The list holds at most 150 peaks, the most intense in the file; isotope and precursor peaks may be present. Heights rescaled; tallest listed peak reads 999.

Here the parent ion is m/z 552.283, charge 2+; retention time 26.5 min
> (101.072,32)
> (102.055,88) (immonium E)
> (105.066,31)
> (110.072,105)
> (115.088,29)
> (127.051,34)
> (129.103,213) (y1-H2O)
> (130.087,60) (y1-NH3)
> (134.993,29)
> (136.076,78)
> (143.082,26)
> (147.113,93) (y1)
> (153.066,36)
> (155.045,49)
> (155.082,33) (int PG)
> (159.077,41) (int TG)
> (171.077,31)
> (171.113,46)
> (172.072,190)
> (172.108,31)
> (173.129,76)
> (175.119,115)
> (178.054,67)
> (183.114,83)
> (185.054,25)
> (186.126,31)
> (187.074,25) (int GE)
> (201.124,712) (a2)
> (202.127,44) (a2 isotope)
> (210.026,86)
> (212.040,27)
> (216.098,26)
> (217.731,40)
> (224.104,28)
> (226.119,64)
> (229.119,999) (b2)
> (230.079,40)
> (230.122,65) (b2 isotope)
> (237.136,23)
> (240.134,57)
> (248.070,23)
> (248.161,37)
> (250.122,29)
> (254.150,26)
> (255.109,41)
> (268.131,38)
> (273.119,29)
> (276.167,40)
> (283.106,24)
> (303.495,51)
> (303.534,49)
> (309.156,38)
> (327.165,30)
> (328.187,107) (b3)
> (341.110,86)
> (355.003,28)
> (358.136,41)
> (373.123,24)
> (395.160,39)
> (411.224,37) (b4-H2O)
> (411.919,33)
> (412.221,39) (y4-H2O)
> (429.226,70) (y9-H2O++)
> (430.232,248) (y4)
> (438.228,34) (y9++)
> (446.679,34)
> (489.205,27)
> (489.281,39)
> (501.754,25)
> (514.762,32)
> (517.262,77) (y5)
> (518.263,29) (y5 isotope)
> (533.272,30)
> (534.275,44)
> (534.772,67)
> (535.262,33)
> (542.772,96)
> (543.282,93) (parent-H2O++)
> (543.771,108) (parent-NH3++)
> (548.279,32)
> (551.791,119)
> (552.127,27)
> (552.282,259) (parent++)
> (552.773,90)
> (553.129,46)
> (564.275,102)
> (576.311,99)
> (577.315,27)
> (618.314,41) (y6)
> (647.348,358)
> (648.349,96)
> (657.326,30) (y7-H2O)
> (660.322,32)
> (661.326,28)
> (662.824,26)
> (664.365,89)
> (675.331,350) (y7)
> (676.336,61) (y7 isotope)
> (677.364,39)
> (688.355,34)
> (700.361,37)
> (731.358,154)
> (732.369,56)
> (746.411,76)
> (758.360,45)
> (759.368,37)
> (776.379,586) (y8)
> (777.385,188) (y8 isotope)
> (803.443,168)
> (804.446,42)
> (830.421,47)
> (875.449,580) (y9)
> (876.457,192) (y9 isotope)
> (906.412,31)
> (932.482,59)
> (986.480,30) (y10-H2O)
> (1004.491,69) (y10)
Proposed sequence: VEVTGTSPGEK
ID confidence: 99%
Also possible: none in contention
Theoretical neutral mass: 1102.5506 Da
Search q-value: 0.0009
Protein: Large ribosomal subunit protein bL25 (rplY, A0ABT6TT01)
Precursor neutral mass: 1102.551 Da

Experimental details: Organism(s): Cohnella sp. Conditions of this sample: strain: 56 VKM B-36720; genome: JAZDQE000000000; material: culture supernatant (secretome); extract: in-gel tryptic digest. Protein cleavage by trypsin. Instrument: Q Exactive HF; fragmentation: HCD.